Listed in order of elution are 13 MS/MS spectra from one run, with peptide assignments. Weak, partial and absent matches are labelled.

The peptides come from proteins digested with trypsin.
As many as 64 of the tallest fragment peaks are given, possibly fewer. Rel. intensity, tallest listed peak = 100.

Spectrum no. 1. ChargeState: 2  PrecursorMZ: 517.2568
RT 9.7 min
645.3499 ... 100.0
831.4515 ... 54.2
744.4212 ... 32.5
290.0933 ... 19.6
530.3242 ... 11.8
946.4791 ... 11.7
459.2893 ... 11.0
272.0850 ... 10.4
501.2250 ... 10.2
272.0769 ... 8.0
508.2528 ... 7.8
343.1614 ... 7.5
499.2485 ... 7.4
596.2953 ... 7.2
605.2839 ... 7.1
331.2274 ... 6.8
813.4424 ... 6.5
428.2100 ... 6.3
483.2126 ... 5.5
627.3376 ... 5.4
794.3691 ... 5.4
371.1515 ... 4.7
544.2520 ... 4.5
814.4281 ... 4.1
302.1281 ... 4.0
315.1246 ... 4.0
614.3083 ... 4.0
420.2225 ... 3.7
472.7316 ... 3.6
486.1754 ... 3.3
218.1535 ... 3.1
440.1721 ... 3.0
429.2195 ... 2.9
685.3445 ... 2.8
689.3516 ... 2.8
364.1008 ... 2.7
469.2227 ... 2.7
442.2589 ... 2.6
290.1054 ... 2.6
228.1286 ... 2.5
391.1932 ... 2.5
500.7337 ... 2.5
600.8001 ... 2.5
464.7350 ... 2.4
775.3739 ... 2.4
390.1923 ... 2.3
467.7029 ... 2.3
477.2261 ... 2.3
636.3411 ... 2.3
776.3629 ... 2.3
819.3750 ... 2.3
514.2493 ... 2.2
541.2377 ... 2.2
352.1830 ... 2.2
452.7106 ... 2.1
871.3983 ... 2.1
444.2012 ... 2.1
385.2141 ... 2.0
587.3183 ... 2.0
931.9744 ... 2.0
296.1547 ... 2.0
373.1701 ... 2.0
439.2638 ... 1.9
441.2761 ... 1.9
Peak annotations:
- y3, 331.2274
- y4, 459.2893
- y5, 530.3242
- y6, 645.3499
- y7, 744.4212
- y8, 831.4515
- y9, 946.4791
- b3, 290.0933
- y4-H2O, 441.2761
- y4-NH3, 442.2589
- y6-H2O, 627.3376
- y8-H2O, 813.4424
- y8-NH3, 814.4281
- y9-H2O++, 464.7350
- b3-H2O, 272.0850
- b4-H2O, 371.1515
- b5-H2O, 486.1754
- precursor-H2O++, 508.2528
- internal SVDA, 373.1701
- internal DAQL, 428.2100
Best hit: SDSVDAQLAK, very strong, 99%

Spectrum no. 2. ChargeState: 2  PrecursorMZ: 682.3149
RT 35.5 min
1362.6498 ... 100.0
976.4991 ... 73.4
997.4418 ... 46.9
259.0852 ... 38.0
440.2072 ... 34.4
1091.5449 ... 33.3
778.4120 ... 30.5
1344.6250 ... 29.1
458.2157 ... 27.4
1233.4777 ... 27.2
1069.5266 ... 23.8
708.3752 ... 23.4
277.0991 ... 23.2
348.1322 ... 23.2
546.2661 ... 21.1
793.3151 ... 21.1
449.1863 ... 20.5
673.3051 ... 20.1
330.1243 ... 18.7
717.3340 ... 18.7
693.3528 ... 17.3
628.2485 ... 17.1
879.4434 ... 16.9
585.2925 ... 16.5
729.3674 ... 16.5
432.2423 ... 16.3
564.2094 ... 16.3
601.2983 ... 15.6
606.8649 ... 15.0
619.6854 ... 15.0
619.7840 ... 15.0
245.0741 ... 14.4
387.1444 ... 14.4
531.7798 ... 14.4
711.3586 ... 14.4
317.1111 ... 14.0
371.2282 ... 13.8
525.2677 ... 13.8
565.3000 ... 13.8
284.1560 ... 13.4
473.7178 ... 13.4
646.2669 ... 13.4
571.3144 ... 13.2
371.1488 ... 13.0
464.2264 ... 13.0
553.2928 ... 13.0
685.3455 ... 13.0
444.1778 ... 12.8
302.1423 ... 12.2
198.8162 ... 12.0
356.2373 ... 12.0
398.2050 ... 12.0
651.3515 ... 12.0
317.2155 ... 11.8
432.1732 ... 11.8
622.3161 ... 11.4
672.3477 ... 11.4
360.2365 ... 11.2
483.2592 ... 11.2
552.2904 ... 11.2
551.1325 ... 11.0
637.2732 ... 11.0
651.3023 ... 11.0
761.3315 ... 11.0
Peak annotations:
- y2, 277.0991
- y3, 348.1322
- y4, 449.1863
- y5, 564.2094
- y8, 793.3151
- b5, 458.2157
- b6, 571.3144
- b8, 729.3674
- y2-H2O, 259.0852
- y3-H2O, 330.1243
- b5-H2O, 440.2072
- b6-H2O, 553.2928
- b8-H2O, 711.3586
- b12-H2O, 1069.5266
- precursor-H2O++, 673.3051
Best hit: AAIDSLGTADTAEE, strong, 85%

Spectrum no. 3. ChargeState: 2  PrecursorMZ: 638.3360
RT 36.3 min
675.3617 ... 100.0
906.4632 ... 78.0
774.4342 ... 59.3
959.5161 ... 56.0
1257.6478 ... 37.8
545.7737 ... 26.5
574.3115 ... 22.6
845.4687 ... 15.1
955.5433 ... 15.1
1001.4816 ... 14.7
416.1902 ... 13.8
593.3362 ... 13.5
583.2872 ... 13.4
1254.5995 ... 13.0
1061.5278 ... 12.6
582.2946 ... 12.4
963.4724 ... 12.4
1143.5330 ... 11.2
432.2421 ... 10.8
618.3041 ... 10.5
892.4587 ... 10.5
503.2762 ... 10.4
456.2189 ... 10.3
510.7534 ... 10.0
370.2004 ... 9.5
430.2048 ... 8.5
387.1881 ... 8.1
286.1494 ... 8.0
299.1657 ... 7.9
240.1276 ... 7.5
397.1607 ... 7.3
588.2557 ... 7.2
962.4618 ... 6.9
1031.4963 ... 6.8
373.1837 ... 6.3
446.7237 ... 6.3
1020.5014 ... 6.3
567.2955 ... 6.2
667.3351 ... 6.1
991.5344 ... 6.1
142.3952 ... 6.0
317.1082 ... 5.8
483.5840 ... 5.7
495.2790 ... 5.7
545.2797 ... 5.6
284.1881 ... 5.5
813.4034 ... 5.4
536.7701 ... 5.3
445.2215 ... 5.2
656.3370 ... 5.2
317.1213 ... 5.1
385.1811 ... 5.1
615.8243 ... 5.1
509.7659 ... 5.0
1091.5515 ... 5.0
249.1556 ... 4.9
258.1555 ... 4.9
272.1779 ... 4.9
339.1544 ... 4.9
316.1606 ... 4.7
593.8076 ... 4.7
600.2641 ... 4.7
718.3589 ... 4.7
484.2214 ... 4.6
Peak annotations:
- y4, 432.2421
- y5, 503.2762
- y6, 574.3115
- y7, 675.3617
- y8, 774.4342
- y9, 845.4687
- y10, 959.5161
- y11++, 545.7737
- b3, 316.1606
- b4, 430.2048
- y11-H2O++, 536.7701
- b5-NH3, 484.2214
- b6-H2O, 582.2946
- b6-NH3, 583.2872
- internal MNAV, 416.1902
Best hit: LAMNAVTAAGIDK selected as M+1, very strong, 99%

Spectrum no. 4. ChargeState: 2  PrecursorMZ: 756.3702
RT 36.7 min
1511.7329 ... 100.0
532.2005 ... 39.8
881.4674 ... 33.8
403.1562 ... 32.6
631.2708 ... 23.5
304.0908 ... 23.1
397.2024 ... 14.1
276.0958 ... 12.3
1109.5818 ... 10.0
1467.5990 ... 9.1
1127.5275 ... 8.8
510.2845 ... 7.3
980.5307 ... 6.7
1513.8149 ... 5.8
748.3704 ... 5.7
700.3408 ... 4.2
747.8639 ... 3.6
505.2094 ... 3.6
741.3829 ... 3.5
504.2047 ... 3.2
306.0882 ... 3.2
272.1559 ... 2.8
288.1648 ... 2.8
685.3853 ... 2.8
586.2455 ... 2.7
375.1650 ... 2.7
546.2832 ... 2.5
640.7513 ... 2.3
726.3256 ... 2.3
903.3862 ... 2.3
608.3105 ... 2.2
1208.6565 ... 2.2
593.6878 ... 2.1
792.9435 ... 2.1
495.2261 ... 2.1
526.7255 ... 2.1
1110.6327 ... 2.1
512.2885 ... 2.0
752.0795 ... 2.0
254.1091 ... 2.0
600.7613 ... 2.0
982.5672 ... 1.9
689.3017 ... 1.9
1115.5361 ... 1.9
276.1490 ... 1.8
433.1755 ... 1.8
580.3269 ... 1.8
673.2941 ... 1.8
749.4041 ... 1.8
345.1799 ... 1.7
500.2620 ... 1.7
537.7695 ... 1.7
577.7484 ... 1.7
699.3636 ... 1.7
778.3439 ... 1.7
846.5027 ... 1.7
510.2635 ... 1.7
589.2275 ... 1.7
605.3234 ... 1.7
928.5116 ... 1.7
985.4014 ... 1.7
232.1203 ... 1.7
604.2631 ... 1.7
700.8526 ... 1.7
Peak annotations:
- y3, 397.2024
- y4, 510.2845
- y8, 881.4674
- y9, 980.5307
- y10, 1109.5818
- y11, 1208.6565
- b2, 304.0908
- b3, 403.1562
- b4, 532.2005
- b5, 631.2708
- b8, 903.3862
- b10, 1115.5361
- y10-H2O++, 546.2832
- a2, 276.0958
- a3, 375.1650
- a4, 504.2047
- precursor-NH3++, 747.8639
- precursor, 1511.7329
- precursor-NH3++ 13C, 748.3704
Best hit: (+43.01)-MEVEVGNTVIYSK, strong, 90%

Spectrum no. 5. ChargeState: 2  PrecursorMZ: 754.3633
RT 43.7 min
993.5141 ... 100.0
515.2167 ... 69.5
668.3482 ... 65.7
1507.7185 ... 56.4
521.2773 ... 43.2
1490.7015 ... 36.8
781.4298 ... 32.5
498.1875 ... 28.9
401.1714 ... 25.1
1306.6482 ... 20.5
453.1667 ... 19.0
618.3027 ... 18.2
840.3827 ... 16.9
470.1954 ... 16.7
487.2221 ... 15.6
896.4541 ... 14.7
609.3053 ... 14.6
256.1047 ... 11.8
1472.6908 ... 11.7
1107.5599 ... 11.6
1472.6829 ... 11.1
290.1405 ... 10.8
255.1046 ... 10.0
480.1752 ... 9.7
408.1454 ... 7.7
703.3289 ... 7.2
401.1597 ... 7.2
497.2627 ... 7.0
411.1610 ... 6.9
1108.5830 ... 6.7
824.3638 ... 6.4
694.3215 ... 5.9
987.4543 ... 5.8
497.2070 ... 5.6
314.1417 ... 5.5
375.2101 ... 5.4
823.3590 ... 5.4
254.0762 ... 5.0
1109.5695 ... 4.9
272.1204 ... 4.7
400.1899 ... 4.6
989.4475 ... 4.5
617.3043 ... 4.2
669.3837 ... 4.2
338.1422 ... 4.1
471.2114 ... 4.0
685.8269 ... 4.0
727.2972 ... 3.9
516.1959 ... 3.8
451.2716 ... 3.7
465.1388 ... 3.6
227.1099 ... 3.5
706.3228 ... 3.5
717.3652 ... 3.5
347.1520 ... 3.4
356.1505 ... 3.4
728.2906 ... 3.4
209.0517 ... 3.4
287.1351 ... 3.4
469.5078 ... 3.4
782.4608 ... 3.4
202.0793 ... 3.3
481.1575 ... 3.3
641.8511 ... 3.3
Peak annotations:
- y4, 521.2773
- y5, 668.3482
- y6, 781.4298
- y7, 896.4541
- y8, 993.5141
- y8++, 497.2627
- y9, 1107.5599
- y10++, 618.3027
- y11, 1306.6482
- b2, 202.0793
- b4, 401.1714
- b5, 515.2167
- b7, 727.2972
- b8, 840.3827
- b9, 987.4543
- y10-H2O++, 609.3053
- b3-H2O, 255.1046
- b5-H2O, 497.2070
- b5-NH3, 498.1875
- b8-NH3, 823.3590
- a5, 487.2221
- precursor, 1507.7185
- internal SAQ, 287.1351
- internal AQN, 314.1417
Best hit: (+57.02)-GSAQNPDIFFQAR, moderate, 65%

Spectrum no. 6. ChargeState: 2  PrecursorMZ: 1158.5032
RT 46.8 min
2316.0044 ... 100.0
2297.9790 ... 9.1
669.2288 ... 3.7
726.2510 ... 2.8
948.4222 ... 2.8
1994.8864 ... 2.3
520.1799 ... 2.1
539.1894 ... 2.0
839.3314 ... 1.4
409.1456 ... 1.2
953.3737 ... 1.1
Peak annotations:
- y20, 1994.8864
- b3, 409.1456
- b5, 669.2288
- b6, 726.2510
- b7, 839.3314
- b8, 953.3737
- b4-H2O, 520.1799
Best hit: (+43.01)-MFSEMGLNSTGGLSNNSNGMPK, weak, 40%

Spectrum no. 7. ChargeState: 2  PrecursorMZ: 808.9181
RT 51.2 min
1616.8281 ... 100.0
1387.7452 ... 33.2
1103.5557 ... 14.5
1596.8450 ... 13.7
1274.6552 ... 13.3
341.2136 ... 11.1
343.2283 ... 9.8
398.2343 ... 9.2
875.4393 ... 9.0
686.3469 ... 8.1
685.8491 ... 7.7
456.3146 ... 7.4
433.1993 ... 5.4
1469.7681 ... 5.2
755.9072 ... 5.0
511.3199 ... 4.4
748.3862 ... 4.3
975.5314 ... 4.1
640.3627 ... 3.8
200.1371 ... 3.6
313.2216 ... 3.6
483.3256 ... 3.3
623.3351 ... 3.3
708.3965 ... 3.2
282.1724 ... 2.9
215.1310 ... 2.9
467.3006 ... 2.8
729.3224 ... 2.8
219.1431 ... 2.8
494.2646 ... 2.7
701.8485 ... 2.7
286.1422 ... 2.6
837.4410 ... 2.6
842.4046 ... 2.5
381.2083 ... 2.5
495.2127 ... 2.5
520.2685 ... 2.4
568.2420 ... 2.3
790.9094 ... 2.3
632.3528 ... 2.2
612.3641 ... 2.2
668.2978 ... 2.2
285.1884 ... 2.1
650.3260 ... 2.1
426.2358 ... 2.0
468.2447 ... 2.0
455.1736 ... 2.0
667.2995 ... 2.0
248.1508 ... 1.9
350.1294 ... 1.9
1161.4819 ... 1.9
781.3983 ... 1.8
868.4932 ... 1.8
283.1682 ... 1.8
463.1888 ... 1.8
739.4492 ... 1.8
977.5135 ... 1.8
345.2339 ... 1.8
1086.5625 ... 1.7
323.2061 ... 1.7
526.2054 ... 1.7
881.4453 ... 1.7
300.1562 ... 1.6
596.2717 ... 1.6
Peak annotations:
- y3, 343.2283
- y4, 456.3146
- y6, 708.3965
- y7, 837.4410
- y11++, 650.3260
- y12++, 685.8491
- y13, 1469.7681
- b4, 433.1993
- b5, 596.2717
- b6, 667.2995
- b12++, 701.8485
- precursor, 1616.8281
- y12++ 13C, 686.3469
Best hit: FVADYALEHDIKPV, strong, 90%

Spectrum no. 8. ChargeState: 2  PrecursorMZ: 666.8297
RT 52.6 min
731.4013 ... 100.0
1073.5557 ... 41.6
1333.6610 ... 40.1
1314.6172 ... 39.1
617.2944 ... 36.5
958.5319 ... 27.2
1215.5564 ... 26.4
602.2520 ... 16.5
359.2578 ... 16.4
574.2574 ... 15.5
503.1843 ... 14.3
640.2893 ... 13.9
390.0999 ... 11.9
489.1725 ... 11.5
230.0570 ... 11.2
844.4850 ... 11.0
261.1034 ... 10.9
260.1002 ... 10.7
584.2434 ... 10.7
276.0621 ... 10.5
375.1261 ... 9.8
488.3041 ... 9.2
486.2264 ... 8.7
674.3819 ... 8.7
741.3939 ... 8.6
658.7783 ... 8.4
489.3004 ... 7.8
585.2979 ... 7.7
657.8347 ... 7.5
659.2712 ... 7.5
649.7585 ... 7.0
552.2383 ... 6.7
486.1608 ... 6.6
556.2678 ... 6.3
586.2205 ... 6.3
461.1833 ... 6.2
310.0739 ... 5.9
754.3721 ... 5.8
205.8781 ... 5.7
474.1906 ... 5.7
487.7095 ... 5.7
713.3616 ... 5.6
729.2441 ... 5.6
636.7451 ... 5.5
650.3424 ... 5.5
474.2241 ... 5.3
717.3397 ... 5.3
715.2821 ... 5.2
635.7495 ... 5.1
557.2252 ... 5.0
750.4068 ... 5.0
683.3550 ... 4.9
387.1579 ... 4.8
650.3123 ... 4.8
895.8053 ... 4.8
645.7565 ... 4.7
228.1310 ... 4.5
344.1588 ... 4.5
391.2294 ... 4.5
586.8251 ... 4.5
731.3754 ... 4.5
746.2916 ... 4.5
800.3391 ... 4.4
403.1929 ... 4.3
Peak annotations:
- y3, 359.2578
- y4, 488.3041
- y5, 674.3819
- y6, 731.4013
- y7, 844.4850
- y8, 958.5319
- y9, 1073.5557
- y10++, 617.2944
- b3, 375.1261
- b4, 489.1725
- b5, 602.2520
- b6, 659.2712
- b5-H2O, 584.2434
- a5, 574.2574
- internal NL, 228.1310
- internal C(+57.02)D, 276.0621
- internal LGWE, 486.2264
- internal C(+57.02)DNL, 503.1843
Best hit: VC(+57.02)DNLGWELVK, very strong, 99%

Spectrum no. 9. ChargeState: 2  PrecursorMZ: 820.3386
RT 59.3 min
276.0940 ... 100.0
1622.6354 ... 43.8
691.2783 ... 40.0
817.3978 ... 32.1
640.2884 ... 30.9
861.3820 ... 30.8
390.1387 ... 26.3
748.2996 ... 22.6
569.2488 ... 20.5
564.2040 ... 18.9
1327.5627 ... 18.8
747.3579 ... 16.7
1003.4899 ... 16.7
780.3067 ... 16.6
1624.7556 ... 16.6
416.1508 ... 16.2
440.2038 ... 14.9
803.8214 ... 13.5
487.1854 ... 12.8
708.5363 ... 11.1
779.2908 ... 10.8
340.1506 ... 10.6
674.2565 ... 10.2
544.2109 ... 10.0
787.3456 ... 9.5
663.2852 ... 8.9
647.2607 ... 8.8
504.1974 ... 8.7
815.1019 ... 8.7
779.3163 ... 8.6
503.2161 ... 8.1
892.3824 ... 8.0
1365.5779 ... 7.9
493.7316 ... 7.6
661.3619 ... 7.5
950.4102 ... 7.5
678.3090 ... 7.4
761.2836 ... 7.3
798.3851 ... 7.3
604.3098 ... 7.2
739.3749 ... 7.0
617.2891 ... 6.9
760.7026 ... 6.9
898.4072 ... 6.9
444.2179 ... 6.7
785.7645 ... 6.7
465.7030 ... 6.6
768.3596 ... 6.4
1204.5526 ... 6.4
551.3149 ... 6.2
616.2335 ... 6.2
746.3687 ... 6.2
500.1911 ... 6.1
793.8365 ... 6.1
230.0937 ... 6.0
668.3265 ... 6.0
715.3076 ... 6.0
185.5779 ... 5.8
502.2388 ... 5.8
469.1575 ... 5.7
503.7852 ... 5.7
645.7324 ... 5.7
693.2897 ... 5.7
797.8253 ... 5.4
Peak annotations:
- y3, 390.1387
- y5, 564.2040
- y8, 779.2908
- y9, 892.3824
- b3, 416.1508
- b4, 487.1854
- b5, 544.2109
- b6, 691.2783
- b7, 748.2996
- b8, 861.3820
- y8-H2O, 761.2836
- b6-NH3, 674.2565
- a6, 663.2852
Best hit: NWDAGFGLSGASSNPC(+57.02), very strong, 99%

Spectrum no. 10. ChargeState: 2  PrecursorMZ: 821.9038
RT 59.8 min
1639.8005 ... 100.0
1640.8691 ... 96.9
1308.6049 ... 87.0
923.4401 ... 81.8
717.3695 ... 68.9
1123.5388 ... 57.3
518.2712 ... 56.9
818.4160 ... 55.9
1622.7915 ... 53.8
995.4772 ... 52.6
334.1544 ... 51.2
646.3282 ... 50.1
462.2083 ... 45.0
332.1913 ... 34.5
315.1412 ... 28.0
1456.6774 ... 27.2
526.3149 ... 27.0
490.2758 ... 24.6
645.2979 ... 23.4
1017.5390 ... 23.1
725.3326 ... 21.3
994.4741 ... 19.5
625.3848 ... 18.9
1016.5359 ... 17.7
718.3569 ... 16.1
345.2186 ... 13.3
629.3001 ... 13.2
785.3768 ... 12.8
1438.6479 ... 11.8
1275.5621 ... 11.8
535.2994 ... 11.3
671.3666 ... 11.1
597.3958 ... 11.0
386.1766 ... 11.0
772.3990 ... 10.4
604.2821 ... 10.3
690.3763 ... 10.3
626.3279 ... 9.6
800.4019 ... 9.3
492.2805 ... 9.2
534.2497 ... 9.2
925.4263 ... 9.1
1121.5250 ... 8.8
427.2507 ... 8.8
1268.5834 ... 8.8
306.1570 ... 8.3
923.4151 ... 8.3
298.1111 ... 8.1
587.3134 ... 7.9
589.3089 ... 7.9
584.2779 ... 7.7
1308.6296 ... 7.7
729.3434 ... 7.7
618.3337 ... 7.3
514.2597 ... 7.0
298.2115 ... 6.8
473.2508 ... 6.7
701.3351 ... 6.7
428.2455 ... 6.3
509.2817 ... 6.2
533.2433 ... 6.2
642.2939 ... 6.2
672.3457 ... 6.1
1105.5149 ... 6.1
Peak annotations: none made
Best hit: no confident match

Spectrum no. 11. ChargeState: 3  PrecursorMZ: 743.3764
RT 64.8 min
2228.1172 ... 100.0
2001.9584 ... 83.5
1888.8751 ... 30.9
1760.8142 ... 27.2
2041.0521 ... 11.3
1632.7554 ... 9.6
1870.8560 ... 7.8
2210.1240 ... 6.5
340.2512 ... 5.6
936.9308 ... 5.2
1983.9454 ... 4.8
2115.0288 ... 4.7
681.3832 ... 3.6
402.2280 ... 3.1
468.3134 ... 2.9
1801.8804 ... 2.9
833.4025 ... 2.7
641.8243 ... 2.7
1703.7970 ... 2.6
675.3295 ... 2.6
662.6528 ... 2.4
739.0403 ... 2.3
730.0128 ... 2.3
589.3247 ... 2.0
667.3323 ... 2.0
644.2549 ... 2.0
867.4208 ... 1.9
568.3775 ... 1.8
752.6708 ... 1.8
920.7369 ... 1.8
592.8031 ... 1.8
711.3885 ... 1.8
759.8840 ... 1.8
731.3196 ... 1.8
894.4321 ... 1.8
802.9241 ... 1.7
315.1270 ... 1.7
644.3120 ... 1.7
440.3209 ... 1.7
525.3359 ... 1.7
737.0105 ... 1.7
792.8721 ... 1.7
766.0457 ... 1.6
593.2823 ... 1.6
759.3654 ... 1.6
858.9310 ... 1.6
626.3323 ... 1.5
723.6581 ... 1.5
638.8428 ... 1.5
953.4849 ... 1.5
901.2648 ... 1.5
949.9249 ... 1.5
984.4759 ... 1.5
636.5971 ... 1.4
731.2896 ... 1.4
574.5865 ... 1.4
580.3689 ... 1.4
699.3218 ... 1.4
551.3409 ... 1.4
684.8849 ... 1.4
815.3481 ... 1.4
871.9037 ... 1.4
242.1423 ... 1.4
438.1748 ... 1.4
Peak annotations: none made
Best hit: no peptide assigned

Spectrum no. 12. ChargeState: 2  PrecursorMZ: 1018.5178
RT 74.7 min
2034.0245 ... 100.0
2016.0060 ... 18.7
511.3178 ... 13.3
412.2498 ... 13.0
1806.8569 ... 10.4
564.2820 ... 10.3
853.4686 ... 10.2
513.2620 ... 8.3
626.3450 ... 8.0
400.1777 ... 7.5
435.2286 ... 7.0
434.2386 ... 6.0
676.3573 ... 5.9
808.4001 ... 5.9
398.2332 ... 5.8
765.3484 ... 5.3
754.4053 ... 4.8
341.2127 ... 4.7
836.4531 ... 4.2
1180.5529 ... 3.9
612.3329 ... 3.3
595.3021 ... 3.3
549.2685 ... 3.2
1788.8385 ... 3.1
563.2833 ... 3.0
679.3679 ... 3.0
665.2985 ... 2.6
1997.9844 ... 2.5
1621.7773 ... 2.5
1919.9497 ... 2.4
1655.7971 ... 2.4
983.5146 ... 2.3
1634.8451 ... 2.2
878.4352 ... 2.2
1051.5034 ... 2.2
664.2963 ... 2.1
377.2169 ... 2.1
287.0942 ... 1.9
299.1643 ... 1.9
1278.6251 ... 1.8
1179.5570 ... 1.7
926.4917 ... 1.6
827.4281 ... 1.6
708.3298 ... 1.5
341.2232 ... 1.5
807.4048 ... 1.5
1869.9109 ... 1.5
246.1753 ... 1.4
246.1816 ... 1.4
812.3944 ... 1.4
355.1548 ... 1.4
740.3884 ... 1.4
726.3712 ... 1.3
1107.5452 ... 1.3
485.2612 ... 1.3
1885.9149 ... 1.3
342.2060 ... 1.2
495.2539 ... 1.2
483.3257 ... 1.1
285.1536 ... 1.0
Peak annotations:
- y3, 435.2286
- y4, 549.2685
- y5, 664.2963
- y6, 765.3484
- y7, 878.4352
- y9, 1107.5452
- b3, 287.0942
- b4, 400.1777
- b5, 513.2620
- b6, 612.3329
- b7, 726.3712
- b8, 827.4281
- b9, 926.4917
- b5-H2O, 495.2539
- b6-NH3, 595.3021
- y5 13C, 665.2985
Best hit: DNGLIVNTVTQLTDNPYR selected as M+3, very strong, 99%

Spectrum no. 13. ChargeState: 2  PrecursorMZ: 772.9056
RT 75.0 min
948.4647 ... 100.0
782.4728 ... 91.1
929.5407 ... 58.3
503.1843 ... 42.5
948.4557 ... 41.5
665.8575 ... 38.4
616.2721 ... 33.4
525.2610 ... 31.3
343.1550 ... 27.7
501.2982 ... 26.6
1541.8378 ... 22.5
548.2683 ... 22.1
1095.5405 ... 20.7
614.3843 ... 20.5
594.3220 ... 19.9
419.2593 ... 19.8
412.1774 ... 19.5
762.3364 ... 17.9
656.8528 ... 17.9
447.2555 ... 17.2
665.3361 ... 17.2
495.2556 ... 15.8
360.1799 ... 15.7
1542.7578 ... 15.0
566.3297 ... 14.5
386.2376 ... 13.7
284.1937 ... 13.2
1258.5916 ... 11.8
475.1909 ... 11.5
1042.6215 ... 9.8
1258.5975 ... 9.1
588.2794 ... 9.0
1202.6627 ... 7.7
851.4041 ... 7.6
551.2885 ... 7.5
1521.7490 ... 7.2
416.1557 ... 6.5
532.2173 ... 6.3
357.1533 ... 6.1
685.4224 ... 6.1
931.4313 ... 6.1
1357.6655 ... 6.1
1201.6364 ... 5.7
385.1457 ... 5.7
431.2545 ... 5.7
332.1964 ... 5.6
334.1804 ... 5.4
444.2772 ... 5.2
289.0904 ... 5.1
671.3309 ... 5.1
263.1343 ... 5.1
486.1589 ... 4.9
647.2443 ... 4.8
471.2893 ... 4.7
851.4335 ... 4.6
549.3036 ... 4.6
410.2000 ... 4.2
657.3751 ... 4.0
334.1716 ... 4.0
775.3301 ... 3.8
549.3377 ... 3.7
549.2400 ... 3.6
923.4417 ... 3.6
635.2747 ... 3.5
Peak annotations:
- y4, 444.2772
- y5, 501.2982
- y6, 614.3843
- y7, 685.4224
- y8, 782.4728
- y9, 929.5407
- y10, 1042.6215
- y11, 1202.6627
- y12++, 665.8575
- b3, 343.1550
- b4, 503.1843
- b5, 616.2721
- b8, 931.4313
- y12-H2O++, 656.8528
- b4-NH3, 486.1589
- a4, 475.1909
- a5, 588.2794
- internal PALGPL, 549.3377
Best hit: DVQC(+57.02)IFPALGPLSK, very strong, 99%